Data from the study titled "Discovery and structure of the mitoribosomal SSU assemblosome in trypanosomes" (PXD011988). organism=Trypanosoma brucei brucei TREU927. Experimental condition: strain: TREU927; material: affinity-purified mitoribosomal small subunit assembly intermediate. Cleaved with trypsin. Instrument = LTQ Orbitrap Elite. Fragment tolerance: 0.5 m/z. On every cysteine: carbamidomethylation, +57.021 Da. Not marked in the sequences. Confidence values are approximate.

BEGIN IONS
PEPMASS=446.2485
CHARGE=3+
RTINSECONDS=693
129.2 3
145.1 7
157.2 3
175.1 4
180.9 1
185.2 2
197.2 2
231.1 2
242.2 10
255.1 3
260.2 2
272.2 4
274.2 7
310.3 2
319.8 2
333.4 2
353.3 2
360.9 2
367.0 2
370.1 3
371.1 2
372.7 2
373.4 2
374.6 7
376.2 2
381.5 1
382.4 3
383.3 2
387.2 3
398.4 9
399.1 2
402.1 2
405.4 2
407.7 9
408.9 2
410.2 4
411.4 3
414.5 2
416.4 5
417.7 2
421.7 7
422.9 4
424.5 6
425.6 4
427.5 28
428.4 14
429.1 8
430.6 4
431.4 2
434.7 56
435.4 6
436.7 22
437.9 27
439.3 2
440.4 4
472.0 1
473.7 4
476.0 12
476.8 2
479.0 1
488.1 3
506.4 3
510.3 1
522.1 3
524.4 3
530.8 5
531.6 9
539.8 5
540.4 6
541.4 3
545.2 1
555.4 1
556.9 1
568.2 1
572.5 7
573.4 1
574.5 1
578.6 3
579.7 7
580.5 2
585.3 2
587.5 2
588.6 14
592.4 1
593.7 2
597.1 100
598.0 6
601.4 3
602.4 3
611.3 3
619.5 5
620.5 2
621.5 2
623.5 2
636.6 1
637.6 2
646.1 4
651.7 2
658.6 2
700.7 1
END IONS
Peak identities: 260.2 y2 +LK, 572.5 y5 +QAL, 407.7 y7++ +LQ, 476.0 y8++ +H, 597.1 y10++ +NQ, 145.1 b2 +GS, 387.2 b4 +NQ, 242.2 y2-H2O or b3-NH3, 398.4 y10+++ or y7-H2O++, 427.5 y11+++ or y4-NH3, 573.4 y5 iso1
Peptide call: GSNQHLQQALLK
Certainty: 99%
Modified residues: none
Elemental formula: C57H97N19O18
Monoisotopic mass: 1335.7259 Da
Mass error: -1.7 ppm
Intensity explained: 33%
Cleavages seen: 5 of 11
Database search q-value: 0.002
Protein: C2 domain-containing protein (Tb04.29M18.770, Q583I5)
Protein's organism: Trypanosoma brucei
Observed mass: 1335.724 Da